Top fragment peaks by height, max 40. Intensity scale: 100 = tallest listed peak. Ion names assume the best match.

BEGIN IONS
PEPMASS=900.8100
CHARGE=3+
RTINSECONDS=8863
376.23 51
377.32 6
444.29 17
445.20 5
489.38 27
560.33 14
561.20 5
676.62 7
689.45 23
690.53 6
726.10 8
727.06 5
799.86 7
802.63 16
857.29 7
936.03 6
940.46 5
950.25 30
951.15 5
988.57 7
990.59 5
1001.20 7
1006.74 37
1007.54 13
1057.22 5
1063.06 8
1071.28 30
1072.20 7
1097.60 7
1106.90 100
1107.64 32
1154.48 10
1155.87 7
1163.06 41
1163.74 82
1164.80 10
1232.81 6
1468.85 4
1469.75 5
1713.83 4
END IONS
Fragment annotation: 376.23 [y1]; 489.38 [y2]; 560.33 [y3]; 689.45 [y4]; 802.63 [y5]; 988.57 [y6]; 1232.81 [y8]; 444.29 [b2]; 1468.85 [b11]; 950.25 [b14^2+]; 1006.74 [b15^2+]; 1071.28 [b16^2+]; 1106.90 [b17^2+]; 1163.06 [b18^2+]; 726.10 [b11-H2O^2+]; 1097.60 [b17-H2O^2+]; 1154.48 [b8 or b18-H2O^2+]; 377.32 [y1 M+1]; 445.20 [b2 M+1]; 561.20 [y3 M+1]; 690.53 [y4 M+1]
Best candidate: [TMT6plex]-TIPDYTSFNTVDEWLEAIK[TMT6plex]
Confidence: 0.99
Molecular formula: C119[13C]8H192N24[15N]2O38; Mass error: -0.7 ppm; Cleavages seen: 8 of 18; Protein match: Ephrin type-B receptor 2 (EPHB2, P29323); Species: Homo sapiens; Neutral mass: 2699.408 Da; Residues the ladder does not order: T1-I2, P3-V11, D12-E13

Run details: The specimen is from Homo sapiens. Enzymatic digestion was performed using trypsin. Fragmentation: CID; instrument: Orbitrap Fusion. MS2 resolution: low (0.5 m/z tolerance).